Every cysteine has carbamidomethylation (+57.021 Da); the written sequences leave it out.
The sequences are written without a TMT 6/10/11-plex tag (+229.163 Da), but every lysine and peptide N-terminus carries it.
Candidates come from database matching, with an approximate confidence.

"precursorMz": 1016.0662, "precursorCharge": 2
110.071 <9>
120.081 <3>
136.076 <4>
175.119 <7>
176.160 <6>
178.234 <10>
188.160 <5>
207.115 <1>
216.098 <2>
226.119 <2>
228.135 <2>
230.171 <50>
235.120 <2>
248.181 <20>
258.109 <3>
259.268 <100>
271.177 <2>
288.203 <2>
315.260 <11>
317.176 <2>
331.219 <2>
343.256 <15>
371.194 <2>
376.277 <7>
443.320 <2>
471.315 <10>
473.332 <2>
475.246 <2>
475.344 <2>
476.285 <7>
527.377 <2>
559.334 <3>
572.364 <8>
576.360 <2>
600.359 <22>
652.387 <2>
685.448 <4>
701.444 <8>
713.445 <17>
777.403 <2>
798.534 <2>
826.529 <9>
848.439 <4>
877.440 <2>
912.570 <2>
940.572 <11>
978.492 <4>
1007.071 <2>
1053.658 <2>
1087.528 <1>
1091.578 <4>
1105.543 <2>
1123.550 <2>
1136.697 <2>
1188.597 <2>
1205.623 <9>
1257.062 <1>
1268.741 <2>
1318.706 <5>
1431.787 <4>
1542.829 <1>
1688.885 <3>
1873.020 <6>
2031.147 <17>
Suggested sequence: IQELINLTNASESTIR
Confidence: secure
Chemical formula: C84[13C]4H152N23[15N]O30
Calculated monoisotopic mass: 2030.1211 Da
Precursor mass error: -1.6 ppm
Explained intensity: 52%
Taxon: Bacillus subtilis
Peak identities: 175.119 = y1, 230.171 = tag ion, 271.177 = y2-NH3, 288.203 = y2, 315.260 = a1, 343.256 = b1, 371.194 = internal QEL, 443.320 = a2, 471.315 = b2, 476.285 = y4, 572.364 = a3, 600.359 = b3, 685.448 = a4, 713.445 = b4, 798.534 = a5, 826.529 = b5, 877.440 = y8, 940.572 = b6, 978.492 = y9, 1007.071 = precursor-H2O++, 1053.658 = b7, 1091.578 = y10, 1136.697 = b8-H2O, 1188.597 = y11-NH3, 1205.623 = y11, 1268.741 = b9, 1318.706 = y12, 1431.787 = y13, 1542.829 = y14-H2O, 1688.885 = y15, 2031.147 = precursor

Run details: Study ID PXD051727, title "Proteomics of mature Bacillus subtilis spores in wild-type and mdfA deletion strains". organism=Bacillus subtilis PY79. Sample details: strain: PY79; material: mature spores; extract: high pH reversed-phase peptide fraction; fraction: 6. Protein digestion was performed with trypsin. Measured on Orbitrap Fusion.